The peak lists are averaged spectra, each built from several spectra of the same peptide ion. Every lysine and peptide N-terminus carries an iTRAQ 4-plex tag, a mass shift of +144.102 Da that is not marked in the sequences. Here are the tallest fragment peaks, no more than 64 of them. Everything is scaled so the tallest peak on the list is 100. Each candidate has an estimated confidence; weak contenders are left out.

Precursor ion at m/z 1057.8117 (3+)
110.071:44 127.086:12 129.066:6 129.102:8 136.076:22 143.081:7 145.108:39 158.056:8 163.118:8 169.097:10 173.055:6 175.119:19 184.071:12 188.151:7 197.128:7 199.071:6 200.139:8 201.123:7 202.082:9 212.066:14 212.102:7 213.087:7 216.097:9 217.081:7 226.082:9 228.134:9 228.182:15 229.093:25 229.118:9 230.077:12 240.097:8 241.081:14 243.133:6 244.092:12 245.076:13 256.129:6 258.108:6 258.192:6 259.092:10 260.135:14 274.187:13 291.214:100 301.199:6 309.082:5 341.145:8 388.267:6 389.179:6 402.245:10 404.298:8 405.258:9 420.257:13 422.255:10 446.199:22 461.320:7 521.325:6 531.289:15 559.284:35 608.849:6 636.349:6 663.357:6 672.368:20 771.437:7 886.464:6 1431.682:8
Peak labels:
mz,ion
291.214,y1
260.135,b1
389.179,b2
446.199,b3
559.284,b4
672.368,b5
771.437,b6
886.464,b7
274.187,y1-NH3
1431.682,y11-H3PO4
531.289,a4
145.108,tag ion
Putative peptide: DEGLIVDGNEENNVGENS[+79.9663]DEEEIRK
Certainty: 0.90
Chemical formula: C120[13C]6H204N35[15N]2O56P; Monoisotopic mass: 3170.4132 Da; Intensity explained: 36%; Order not shown by the fragments: G8-R24

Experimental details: The sample was taken from Plasmodium falciparum. The experiment used HCD for fragmentation.